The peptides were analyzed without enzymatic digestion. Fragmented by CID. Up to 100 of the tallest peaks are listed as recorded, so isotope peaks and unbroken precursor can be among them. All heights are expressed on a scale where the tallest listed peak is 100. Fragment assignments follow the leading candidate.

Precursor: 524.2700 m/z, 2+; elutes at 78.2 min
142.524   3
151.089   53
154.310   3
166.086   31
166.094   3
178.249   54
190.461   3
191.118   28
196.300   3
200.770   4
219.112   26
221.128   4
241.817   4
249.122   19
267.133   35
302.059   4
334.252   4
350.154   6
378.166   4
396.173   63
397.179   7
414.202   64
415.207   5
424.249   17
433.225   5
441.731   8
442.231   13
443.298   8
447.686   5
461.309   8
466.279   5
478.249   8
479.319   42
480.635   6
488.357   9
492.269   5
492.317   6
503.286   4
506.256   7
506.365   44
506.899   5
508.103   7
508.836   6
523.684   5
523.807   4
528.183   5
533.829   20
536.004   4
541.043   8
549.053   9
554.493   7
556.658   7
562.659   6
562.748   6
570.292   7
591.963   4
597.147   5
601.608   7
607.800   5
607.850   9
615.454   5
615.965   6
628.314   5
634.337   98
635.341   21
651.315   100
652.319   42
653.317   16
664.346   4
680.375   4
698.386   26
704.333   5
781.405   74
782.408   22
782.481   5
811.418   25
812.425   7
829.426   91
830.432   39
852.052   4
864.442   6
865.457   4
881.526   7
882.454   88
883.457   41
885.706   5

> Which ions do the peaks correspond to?
y(1) +F (166.086) | y(2) +T (267.133) | y(3) +F (414.202) | y(5) +GV (570.292) | y(6) +K (698.386) | y(7) +M (829.426) | b(2) +AF (219.112) | b(3) +M (350.154) | b(4) +K (478.249) | b(6) +GV (634.337) | b(7) +F (781.405) | b(8) +T (882.454) | b(8)^2 (441.731) | y(2)-18 (249.122) | y(6)-18 (680.375) | y(7)-18 (811.418) | b(8)-18 (864.442) | a(2) (191.118) | y(3)+i (415.207) | b(6)+i (635.341) | b(7)+i (782.408) | y(7)-18+i (812.425) | y(7)+i (830.432) | b(8)+i (883.457)

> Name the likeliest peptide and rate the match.
AFMKGVFTF (almost certain)

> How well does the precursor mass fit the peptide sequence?
Using the theoretical m/z of 524.2702, one obtains an error of -0.5 ppm.

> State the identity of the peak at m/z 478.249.
m/z 478.249 is b(4): the first 4 residues (AFMK), charge 1+.

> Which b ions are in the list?
b2, b3, b4, b6, b7 and b8.

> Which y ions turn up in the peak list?
y1, y2, y3, y5, y6 and y7.